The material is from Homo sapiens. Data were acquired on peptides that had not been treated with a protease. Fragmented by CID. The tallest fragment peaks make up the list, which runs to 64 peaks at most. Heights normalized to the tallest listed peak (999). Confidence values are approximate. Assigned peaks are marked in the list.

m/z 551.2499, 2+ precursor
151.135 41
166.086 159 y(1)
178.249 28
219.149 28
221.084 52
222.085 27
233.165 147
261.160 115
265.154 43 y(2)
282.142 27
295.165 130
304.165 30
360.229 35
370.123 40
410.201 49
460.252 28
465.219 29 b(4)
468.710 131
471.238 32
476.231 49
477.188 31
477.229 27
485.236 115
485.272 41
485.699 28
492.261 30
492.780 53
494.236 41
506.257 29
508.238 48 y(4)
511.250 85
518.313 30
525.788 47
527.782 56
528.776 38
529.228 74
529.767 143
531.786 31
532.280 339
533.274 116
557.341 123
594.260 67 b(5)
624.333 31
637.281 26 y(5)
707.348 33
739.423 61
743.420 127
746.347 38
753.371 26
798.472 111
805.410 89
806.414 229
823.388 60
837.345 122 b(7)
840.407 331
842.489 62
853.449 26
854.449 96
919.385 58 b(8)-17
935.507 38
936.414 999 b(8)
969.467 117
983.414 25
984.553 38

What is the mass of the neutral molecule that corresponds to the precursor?
The calculation (m/z − 1.00728) × 2 returns 1100.485 Da.

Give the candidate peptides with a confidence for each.
MYGIENEVF (very strong)

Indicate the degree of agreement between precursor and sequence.
Expected m/z 551.2497; deviation +0.4 ppm.

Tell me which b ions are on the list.
b4, b5, b7 and b8.